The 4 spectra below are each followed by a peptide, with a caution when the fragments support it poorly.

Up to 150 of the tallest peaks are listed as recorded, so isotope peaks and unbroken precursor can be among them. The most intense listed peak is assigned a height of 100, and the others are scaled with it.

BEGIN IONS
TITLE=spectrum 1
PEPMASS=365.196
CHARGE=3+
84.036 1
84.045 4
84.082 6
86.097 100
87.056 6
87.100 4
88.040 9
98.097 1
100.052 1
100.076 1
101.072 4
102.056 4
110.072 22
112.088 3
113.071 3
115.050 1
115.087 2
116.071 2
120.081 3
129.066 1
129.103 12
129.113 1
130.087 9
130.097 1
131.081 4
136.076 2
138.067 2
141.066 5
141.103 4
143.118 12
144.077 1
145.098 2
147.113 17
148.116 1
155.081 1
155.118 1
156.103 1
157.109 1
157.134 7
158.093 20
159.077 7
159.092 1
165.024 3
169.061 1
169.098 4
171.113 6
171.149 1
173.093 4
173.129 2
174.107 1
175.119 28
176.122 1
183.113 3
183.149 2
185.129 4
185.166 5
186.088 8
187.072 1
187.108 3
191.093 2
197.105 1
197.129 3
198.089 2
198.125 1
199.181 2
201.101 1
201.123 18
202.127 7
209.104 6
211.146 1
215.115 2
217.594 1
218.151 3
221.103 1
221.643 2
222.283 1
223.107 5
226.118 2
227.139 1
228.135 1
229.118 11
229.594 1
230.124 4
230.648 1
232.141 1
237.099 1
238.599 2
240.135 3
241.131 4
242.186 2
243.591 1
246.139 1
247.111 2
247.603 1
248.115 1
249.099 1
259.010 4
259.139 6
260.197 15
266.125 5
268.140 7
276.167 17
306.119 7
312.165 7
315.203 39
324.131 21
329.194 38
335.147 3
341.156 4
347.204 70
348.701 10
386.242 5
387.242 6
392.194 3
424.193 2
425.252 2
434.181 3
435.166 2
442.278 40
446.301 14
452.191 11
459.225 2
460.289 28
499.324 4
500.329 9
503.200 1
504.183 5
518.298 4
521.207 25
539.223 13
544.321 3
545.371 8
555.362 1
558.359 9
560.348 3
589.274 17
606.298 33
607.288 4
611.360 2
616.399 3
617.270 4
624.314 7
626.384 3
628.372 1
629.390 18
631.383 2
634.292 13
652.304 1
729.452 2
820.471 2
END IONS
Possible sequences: unassigned

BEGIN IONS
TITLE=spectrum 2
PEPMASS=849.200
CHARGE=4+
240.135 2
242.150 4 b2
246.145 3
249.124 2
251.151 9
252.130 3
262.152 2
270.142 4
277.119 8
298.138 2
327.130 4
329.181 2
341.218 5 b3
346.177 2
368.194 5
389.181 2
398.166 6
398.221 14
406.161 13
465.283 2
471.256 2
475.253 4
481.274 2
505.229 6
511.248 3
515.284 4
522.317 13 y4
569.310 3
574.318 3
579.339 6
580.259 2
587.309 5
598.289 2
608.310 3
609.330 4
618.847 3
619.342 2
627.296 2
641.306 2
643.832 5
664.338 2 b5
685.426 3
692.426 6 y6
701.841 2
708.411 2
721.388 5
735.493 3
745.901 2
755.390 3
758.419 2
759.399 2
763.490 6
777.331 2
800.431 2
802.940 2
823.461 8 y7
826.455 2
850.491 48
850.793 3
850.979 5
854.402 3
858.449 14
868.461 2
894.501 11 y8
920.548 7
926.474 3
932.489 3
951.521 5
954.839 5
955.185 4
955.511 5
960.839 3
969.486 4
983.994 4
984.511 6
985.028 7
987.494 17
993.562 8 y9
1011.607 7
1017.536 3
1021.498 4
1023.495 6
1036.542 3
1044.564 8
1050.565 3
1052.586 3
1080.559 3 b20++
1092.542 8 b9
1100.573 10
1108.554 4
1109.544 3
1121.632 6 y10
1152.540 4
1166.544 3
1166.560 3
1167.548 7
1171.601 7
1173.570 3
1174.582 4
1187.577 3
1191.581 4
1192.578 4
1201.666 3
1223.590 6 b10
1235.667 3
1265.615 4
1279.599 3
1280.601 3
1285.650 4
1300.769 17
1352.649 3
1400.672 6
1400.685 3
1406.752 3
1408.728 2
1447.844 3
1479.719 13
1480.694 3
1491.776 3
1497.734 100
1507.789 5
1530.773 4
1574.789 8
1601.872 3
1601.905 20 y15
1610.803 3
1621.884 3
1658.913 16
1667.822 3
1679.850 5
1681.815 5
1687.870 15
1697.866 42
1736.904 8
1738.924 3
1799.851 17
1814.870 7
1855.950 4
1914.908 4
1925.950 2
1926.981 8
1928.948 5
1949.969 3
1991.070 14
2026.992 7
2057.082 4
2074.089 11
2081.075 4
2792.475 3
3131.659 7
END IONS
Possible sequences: {"LQVEH(+57.02)PTTEMVSGVNLPAAQLQVAMGIPLHR": "25%", "LQVEHPTTE(+57.02)MVSGVNLPAAQLQVAMGIPLHR": "5%", "LQVE(+57.02)HPTTEMVSGVNLPAAQLQVAMGIPLHR": "5%"}

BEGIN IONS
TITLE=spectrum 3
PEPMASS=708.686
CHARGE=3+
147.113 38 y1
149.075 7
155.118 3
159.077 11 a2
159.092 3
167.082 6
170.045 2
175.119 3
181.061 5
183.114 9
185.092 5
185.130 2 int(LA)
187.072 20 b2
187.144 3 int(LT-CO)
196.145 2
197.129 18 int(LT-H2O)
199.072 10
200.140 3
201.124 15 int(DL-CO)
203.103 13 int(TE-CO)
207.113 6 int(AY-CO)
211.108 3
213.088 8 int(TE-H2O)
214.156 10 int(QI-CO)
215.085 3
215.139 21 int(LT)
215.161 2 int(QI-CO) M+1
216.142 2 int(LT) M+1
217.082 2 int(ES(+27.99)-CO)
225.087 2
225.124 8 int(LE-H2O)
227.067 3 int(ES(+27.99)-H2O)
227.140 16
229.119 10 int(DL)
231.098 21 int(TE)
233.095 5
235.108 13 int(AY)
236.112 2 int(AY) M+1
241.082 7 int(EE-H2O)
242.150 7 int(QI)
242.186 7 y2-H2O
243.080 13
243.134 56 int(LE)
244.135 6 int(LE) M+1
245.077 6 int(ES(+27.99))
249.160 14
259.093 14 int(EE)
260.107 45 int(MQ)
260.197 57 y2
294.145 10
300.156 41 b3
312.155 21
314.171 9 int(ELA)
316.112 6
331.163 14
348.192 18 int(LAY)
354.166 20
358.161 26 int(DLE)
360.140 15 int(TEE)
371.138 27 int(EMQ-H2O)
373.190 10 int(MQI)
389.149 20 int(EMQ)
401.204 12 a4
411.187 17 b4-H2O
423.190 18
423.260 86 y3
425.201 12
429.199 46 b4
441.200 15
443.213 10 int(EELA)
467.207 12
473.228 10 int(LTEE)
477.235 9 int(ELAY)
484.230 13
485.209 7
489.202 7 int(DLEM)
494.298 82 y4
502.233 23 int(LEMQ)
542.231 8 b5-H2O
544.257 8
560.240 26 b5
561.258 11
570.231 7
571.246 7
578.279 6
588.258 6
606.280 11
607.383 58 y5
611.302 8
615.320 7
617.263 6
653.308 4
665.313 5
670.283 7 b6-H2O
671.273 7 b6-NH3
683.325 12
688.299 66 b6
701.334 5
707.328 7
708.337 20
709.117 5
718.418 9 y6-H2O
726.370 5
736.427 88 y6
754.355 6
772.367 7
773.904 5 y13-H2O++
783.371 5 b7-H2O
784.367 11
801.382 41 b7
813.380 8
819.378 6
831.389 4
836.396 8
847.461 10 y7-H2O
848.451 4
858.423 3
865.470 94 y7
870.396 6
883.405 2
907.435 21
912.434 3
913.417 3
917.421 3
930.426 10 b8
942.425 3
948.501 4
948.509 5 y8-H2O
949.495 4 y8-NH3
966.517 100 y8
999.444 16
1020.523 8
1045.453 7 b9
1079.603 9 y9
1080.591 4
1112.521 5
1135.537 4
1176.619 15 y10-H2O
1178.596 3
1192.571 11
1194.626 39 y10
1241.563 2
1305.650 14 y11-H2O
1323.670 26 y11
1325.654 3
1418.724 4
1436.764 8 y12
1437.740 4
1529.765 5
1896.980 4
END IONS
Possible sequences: {"ADLEMQIES(+27.99)LTEELAYLK": "90%"}
Modified residues: formylation on S9; Elemental formula: C93H150N20O34S; Intensity explained: 73%; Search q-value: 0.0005

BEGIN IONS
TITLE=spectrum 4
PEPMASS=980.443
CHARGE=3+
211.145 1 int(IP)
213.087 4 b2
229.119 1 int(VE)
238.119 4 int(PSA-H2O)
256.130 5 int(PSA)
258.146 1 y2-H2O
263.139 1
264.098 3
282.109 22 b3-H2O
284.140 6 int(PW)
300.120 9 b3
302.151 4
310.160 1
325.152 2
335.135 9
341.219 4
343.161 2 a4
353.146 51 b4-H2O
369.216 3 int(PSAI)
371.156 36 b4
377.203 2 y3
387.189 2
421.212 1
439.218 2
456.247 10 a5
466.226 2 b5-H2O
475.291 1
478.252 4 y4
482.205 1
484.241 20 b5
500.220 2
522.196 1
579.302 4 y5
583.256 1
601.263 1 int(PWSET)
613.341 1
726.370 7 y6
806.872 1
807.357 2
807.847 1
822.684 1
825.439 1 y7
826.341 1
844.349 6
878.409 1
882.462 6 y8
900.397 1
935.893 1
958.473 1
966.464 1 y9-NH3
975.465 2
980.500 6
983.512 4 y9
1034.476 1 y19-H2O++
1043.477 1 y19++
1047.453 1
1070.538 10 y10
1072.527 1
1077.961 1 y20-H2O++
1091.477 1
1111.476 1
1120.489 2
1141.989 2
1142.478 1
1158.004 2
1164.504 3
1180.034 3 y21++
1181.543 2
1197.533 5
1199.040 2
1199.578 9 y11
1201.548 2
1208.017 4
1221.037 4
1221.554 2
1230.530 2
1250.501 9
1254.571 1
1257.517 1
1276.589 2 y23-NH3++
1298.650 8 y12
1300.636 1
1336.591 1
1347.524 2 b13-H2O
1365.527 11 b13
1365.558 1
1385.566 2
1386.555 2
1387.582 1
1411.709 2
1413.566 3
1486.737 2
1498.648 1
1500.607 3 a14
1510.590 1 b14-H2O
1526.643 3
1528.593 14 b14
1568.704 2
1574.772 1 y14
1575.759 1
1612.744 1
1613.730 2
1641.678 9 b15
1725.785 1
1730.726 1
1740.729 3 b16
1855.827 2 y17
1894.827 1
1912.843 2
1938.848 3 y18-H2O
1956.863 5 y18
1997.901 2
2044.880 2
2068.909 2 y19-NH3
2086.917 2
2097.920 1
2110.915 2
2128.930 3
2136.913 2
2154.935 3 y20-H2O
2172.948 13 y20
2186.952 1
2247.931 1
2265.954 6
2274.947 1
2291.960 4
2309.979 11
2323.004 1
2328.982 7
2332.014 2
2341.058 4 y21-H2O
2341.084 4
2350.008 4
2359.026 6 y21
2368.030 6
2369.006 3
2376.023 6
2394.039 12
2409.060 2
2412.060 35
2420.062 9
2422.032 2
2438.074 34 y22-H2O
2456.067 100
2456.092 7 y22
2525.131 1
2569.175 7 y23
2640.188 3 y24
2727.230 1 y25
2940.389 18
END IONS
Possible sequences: {"DPSAIPWSETGADYIVESTGVFTTTEK and a calcium ion in place of two protons (+37.947 Da), position not fixed by the fragments": "90%"}

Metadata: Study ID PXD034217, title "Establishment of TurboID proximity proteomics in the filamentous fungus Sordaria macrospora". Sample from Sordaria macrospora. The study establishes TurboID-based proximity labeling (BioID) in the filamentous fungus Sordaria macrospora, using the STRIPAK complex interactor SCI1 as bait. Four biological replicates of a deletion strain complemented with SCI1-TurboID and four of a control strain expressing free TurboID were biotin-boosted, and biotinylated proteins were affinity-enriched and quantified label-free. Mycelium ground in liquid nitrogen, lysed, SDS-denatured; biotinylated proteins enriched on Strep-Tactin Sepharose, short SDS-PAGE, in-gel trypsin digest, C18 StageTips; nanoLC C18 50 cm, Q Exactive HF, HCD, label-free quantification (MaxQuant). The sample was digested using trypsin. Instrument used: Q Exactive HF. The software merged each recognised isotope cluster into one peak at charge 1.